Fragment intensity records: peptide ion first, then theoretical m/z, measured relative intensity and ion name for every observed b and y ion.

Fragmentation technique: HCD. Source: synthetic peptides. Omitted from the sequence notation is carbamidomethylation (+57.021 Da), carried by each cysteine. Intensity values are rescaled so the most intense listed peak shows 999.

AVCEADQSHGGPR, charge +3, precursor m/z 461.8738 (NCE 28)
{171.113, 182} [b2], {175.119, 9} [y1],
{262.140, 20} [y5^2], {272.172, 14} [y2],
{305.656, 15} [y6^2], {329.193, 32} [y3],
{331.143, 41} [b3], {369.686, 33} [y7^2],
{386.215, 123} [y4], {427.199, 95} [y8^2],
{460.186, 5} [b4], {462.718, 321} [y9^2],
{523.274, 73} [y5], {527.239, 241} [y10^2],
{607.254, 999} [y11^2], {610.306, 92} [y6],
{656.789, 15} [y12^2], {738.364, 58} [y7],
{853.391, 62} [y8], {924.428, 97} [y9],
{1053.471, 11} [y10]

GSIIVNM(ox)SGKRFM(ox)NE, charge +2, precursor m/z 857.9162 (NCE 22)
{258.145, 470} [b3], {371.229, 999} [b4],
{409.139, 258} [y3], {470.297, 456} [b5],
{556.207, 385} [y4], {623.271, 473} [y10^2],
{653.850, 109} [b12^2], {672.805, 700} [y11^2],
{712.308, 677} [y5], {727.368, 616} [b13^2],
{729.347, 995} [y12^2], {731.376, 137} [b7],
{784.390, 864} [b14^2], {785.889, 352} [y13^2],
{818.408, 177} [b8], {829.405, 190} [y14^2],
{840.403, 397} [y6], {897.425, 291} [y7],
{984.457, 406} [y8], {1003.524, 186} [b10],
{1131.492, 219} [y9], {1159.625, 246} [b11],
{1245.535, 652} [y10], {1306.694, 168} [b12],
{1344.604, 497} [y11]

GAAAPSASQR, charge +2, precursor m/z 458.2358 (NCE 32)
{129.066, 127} [b2], {175.119, 41} [y1],
{200.103, 627} [b3], {271.140, 71} [b4],
{323.169, 370} [y6^2], {358.688, 24} [y7^2],
{390.210, 29} [y3], {461.247, 64} [y4],
{548.279, 150} [y5], {645.331, 999} [y6],
{716.369, 63} [y7], {787.406, 42} [y8]

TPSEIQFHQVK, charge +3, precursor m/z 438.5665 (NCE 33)
{147.113, 483} [y1], {199.108, 320} [b2],
{246.181, 219} [y2], {256.153, 169} [y4^2],
{286.140, 91} [b3], {329.687, 79} [y5^2],
{374.240, 381} [y3], {393.716, 120} [y6^2],
{415.182, 163} [b4], {450.259, 504} [y7^2],
{470.730, 65} [b8^2], {511.299, 866} [y4],
{514.780, 184} [y8^2], {528.266, 80} [b5],
{534.759, 37} [b9^2], {558.296, 946} [y9^2],
{606.822, 228} [y10^2], {656.325, 46} [b6],
{658.367, 999} [y5], {786.426, 655} [y6],
{803.393, 15} [b7], {899.510, 422} [y7],
{940.452, 19} [b8], {1028.552, 81} [y8],
{1115.584, 167} [y9]

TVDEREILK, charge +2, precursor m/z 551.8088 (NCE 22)
{147.113, 618} [y1], {201.123, 348} [b2],
{260.197, 343} [y2], {316.150, 238} [b3],
{373.281, 178} [y3], {394.237, 984} [y6^2],
{422.214, 134} [b7^2], {445.193, 97} [b4],
{451.751, 460} [y7^2], {501.285, 66} [y8^2],
{658.425, 114} [y5], {730.337, 192} [b6],
{787.467, 263} [y6], {843.421, 542} [b7],
{902.494, 538} [y7], {956.505, 999} [b8]

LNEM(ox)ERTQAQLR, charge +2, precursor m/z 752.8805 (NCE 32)
{175.119, 999} [y1], {228.134, 414} [b2],
{288.203, 142} [y2], {357.177, 178} [b3],
{436.757, 896} [y7^2], {487.299, 169} [y4],
{501.278, 130} [y8^2], {574.796, 234} [y9^2],
{615.357, 115} [y5], {716.405, 682} [y6],
{1330.642, 155} [b11]

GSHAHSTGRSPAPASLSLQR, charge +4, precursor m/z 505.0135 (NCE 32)
{145.061, 24} [b2], {175.119, 77} [y1],
{245.611, 24} [b5^2], {252.150, 29} [y4^2],
{282.120, 69} [b3], {303.178, 147} [y2],
{308.692, 34} [y5^2], {353.157, 81} [b4],
{382.851, 110} [b12^3], {415.202, 56} [b13^3],
{416.262, 203} [y3], {436.253, 53} [y8^2],
{467.892, 40} [b15^3], {489.729, 45} [b10^2],
{503.294, 999} [y4], {534.597, 39} [b17^3],
{538.255, 30} [b11^2], {573.774, 996} [b12^2],
{616.378, 190} [y5], {622.300, 47} [b13^2],
{657.819, 289} [b14^2], {701.335, 371} [b15^2],
{703.410, 320} [y6], {720.900, 32} [y14^2],
{757.877, 32} [b16^2], {764.416, 68} [y15^2],
{774.447, 119} [y7], {871.500, 41} [y8]

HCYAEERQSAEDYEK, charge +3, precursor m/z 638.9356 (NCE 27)
{147.113, 364} [y1], {276.155, 126} [y2],
{298.097, 452} [b2], {439.219, 306} [y3],
{461.160, 66} [b3], {473.695, 59} [b7^2],
{532.197, 49} [b4], {554.246, 55} [y4],
{563.262, 45} [y9^2], {581.241, 55} [b9^2],
{616.759, 76} [b10^2], {627.784, 337} [y10^2],
{661.240, 162} [b5], {681.281, 95} [b11^2],
{683.288, 34} [y5], {692.305, 29} [y11^2],
{727.823, 126} [y12^2], {738.794, 876} [b12^2],
{754.325, 26} [y6], {809.355, 846} [y13^2],
{820.326, 245} [b13^2], {841.357, 33} [y7],
{884.847, 427} [b14^2], {889.370, 999} [y14^2]

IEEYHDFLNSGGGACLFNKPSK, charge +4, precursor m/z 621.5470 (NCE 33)
{147.113, 559} [y1], {234.145, 206} [y2],
{243.134, 642} [b2], {331.198, 999} [y3],
{394.167, 153} [b6^2], {459.293, 112} [y4],
{497.263, 287} [y8^2], {532.781, 199} [y9^2],
{561.292, 262} [y10^2], {573.336, 345} [y5],
{589.803, 845} [y11^2], {618.314, 617} [y12^2],
{650.316, 263} [y18^3], {661.830, 620} [y13^2],
{718.851, 448} [y14^2], {720.404, 657} [y6],
{775.393, 317} [y15^2], {787.326, 344} [b6],
{790.699, 250} [y21^3], {833.488, 385} [y7],
{906.441, 648} [y17^2], {934.394, 538} [b7],
{993.519, 384} [y8], {1047.478, 163} [b8]

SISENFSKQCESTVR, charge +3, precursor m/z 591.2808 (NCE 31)
{175.119, 145} [y1], {201.123, 294} [b2],
{274.187, 31} [y2], {288.155, 31} [b3],
{375.235, 46} [y3], {462.267, 97} [y4],
{504.251, 49} [y8^2], {547.767, 142} [y9^2],
{621.301, 139} [y10^2], {678.309, 283} [b6],
{678.322, 283} [y11^2], {742.844, 103} [y12^2],
{751.340, 157} [y6], {786.360, 999} [y13^2],
{879.399, 157} [y7], {1007.494, 68} [y8],
{1094.526, 80} [y9]

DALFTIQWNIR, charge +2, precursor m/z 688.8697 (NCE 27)
{175.119, 98} [y1], {187.071, 317} [b2],
{288.203, 52} [y2], {300.155, 689} [b3],
{358.696, 4} [y5^2], {402.246, 135} [y3],
{415.238, 36} [y6^2], {447.224, 116} [b4],
{465.761, 35} [y7^2], {539.296, 124} [y8^2],
{548.271, 125} [b5], {588.325, 373} [y4],
{595.838, 24} [y9^2], {661.356, 42} [b6],
{716.384, 693} [y5], {789.414, 9} [b7],
{829.468, 460} [y6], {930.516, 999} [y7],
{1077.584, 634} [y8], {1089.536, 6} [b9],
{1190.668, 33} [y9]

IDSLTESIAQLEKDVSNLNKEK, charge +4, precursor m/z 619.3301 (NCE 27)
{147.113, 33} [y1], {229.118, 706} [b2],
{276.155, 13} [y2], {316.150, 258} [b3],
{316.192, 10} [y5^2], {373.214, 11} [y6^2],
{404.250, 16} [y3], {416.730, 46} [y7^2],
{429.234, 35} [b4], {466.264, 90} [y8^2],
{472.928, 10} [y12^3], {515.614, 12} [y13^3],
{518.293, 55} [y4], {523.777, 11} [y9^2],
{530.282, 18} [b5], {539.293, 82} [y14^3],
{576.988, 37} [y15^3], {587.825, 38} [y10^2],
{605.999, 122} [y16^3], {631.377, 27} [y5],
{649.013, 215} [y17^3], {652.346, 100} [y11^2],
{659.325, 17} [b6], {682.695, 999} [y18^3],
{708.888, 162} [y12^2], {720.390, 301} [y19^3],
{745.420, 52} [y6], {749.401, 999} [y20^3],
{772.396, 27} [b14^2], {772.918, 193} [y13^2],
{776.736, 32} [b21^3], {787.743, 730} [y21^3],
{808.436, 520} [y14^2], {832.452, 114} [y7],
{859.441, 10} [b8], {864.978, 157} [y15^2],
{908.494, 572} [y16^2], {931.521, 17} [y8],
{973.015, 379} [y17^2], {1023.539, 696} [y18^2],
{1046.548, 22} [y9], {1058.536, 6} [b10],
{1080.081, 49} [y19^2], {1303.685, 8} [y11]

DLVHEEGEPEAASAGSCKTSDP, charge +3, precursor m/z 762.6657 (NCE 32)
{116.071, 961} [y1], {229.118, 102} [b2],
{231.098, 215} [y2], {455.201, 26} [b8^2],
{465.246, 173} [b4], {503.727, 162} [b9^2],
{547.272, 77} [y5], {568.249, 193} [b10^2],
{594.288, 178} [b5], {603.767, 217} [b11^2],
{707.303, 34} [y6], {723.331, 184} [b6],
{753.822, 30} [y15^2], {780.352, 96} [b7],
{851.356, 188} [y8], {909.395, 999} [b8],
{922.393, 121} [y9], {1009.425, 66} [y10],
{1080.463, 40} [y11], {1085.963, 53} [b21^2],
{1085.981, 53} [y21^2], {1135.490, 178} [b10],
{1206.527, 65} [b11]